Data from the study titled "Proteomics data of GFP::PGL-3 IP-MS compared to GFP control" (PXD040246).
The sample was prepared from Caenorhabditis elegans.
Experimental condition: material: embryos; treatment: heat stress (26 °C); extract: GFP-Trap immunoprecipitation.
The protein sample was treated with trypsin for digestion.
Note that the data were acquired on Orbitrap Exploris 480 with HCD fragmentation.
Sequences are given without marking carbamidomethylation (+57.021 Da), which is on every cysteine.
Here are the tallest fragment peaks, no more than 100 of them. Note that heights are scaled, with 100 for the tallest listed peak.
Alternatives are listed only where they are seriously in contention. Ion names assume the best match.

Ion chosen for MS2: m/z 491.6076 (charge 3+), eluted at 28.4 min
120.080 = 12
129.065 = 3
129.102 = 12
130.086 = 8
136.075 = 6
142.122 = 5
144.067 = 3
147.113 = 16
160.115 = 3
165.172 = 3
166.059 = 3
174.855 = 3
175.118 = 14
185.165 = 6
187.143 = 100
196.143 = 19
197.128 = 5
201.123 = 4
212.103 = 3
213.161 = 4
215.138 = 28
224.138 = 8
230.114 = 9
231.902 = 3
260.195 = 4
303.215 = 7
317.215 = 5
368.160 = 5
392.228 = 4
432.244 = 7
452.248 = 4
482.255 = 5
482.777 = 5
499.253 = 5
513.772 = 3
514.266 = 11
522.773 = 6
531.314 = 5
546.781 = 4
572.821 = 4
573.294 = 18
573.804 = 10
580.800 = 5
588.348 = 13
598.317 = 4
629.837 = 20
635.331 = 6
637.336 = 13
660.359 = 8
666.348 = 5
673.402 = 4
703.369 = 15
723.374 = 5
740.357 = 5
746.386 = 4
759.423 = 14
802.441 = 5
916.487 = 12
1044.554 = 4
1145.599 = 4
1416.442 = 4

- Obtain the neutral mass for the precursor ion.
  Taking the proton mass 1.00728 off the m/z and then multiplying by 3 gives 1471.801 Da.

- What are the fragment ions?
  147.11 y(1)+ | 303.22 y(2)+ | 531.31 y(4)+ | 588.35 y(5)+ | 703.37 y(6)+ | 802.44 y(7)+ | 916.49 y(8)+ | 1044.55 y(9)+ | 522.77 y(9)++ | 1145.60 y(10)+ | 573.29 y(10)++ | 629.84 y(11)++ | 215.14 b(2)+ | 129.10 y(1)-H2O+ | 130.09 y(1)-NH3+ | 513.77 y(9)-H2O++ | 514.27 y(9)-NH3++ | 197.13 b(2)-H2O+ | 187.14 a(2)+ | 212.10 internal TQ-H2O | 230.11 internal TQ

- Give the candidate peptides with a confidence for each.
  TIITQNVDGLDRK
Posterior probability: 99%
Alternatives: none close

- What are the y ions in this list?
  y1, y2, y4, y5, y6, y7, y8, y9, y10 and y11.

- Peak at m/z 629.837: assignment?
  m/z 629.837, ion y(11)++, the last 11 residues (ITQNVDGLDRK), charge 2+.